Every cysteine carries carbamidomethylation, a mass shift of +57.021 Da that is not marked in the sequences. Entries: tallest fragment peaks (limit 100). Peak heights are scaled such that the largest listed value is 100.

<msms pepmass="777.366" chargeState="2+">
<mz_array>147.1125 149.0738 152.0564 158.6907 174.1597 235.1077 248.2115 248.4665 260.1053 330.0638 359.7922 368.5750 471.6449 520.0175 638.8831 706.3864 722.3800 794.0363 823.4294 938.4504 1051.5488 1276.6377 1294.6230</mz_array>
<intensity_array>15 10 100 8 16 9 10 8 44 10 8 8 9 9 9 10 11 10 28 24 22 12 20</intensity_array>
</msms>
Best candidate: MQQDIDTGVYDRI
Est. probability: 90%
Calculated monoisotopic mass: 1552.7192 Da
Share of listed intensity explained: 31%
Source protein: Very long-chain fatty acid transport protein (acs-22, Q18916)
Location: 643-655
Precursor neutral mass: 1552.717 Da
Fragment ions: 260.1053 is b2, 823.4294 is y7, 938.4504 is y8, 1294.6230 is y11, 722.3800 is y6

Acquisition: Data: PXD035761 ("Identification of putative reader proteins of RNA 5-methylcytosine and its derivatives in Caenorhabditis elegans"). Organism(s): Caenorhabditis elegans. Conditions of this sample: material: whole worm lysate, RNA bait pulldown; time: gravid adult; medium: NGM plates with E. coli HB101. Proteins were proteolysed with trypsin. Which instrument? Q Exactive. Processing: isotope clusters collapsed and converted to charge 1; other peaks left as measured.